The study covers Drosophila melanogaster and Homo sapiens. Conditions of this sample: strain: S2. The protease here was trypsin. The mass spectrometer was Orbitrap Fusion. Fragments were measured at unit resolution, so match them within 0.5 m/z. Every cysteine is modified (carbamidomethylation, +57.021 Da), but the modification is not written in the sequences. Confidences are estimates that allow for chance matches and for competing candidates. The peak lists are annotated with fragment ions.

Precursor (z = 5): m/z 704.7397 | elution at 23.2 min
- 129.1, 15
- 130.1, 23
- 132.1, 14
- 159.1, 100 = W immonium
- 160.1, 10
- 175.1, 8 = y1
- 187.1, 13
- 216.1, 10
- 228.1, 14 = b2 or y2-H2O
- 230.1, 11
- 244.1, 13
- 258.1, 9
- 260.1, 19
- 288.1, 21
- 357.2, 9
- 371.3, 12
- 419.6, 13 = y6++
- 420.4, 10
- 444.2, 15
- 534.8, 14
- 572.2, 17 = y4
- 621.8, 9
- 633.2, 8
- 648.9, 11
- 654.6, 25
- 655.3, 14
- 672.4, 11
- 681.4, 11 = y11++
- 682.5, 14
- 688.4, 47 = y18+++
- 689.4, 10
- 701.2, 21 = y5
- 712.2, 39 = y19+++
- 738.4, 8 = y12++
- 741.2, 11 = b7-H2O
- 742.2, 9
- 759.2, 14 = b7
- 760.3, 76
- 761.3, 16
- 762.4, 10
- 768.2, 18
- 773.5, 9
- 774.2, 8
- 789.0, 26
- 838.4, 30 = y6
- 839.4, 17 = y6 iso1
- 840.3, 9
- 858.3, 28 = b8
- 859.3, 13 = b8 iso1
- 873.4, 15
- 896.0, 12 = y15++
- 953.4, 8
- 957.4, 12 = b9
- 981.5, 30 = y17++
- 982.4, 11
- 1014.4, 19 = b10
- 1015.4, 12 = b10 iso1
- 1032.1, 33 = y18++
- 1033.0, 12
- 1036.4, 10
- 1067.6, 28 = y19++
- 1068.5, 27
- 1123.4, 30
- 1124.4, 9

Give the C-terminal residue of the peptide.
R = arginine.

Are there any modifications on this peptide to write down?
No, none.

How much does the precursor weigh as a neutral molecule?
3518.662 Da. Working: subtract the proton mass 1.00728 from the m/z, then multiply by 5.

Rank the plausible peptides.
KVNSNESVVGWWATGNDVTNHSSVIHEYYAR (0.99)

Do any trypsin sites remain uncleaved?
Missed cleavage count: 1; located after K1.

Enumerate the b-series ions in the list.
b7, b8, b9 and b10.